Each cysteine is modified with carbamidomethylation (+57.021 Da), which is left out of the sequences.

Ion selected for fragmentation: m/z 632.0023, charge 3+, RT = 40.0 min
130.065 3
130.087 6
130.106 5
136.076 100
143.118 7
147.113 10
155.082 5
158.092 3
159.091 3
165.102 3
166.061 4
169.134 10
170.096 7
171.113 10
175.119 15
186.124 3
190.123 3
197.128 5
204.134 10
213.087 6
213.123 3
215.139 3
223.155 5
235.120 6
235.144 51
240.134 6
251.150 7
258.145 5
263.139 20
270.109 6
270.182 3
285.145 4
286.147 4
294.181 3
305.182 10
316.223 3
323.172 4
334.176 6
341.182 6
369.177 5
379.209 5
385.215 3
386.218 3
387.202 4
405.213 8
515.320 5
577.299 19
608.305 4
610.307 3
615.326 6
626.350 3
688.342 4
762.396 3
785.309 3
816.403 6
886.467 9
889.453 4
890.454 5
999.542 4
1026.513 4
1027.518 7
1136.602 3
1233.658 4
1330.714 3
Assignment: YVAVMPPHIAGDQPLTGK (confidence 0.99)
Chemical formula: C86H136N22O24S
Calculated mass: 1892.9819 Da
Intensity explained: 60%
Neutral mass: 1892.985 Da
Residues whose order the peaks leave open: Y1-V2, V4-M5, P7-H8, A10-G11, D12-Q13, P14-L15
Ion assignments:
147.113: y1
204.134: y2
305.182: y3
515.320: y5
886.467: y9
999.542: y10
1233.658: y12
1330.714: y13
263.139: b2
334.176: b3
1136.602: b11
130.087: y1-NH3
186.124: y2-H2O
626.350: y6-NH3
235.144: a2
143.118: internal VA-CO
171.113: internal VA
197.128: internal LT-H2O
215.139: internal LT
223.155: internal HI-CO
235.120: internal PH
251.150: internal HI
270.182: internal VAV
379.209: internal HIAG
136.076: Imm-Y

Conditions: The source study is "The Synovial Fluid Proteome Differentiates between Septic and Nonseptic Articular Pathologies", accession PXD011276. The specimen is from Equus caballus. Recorded for this sample: material: synovial fluid; health: healthy; collection: post mortem, abattoir; extract: ProteoMiner low-abundance protein enrichment, on-bead tryptic digest. Digested with trypsin. Recorded on Q Exactive.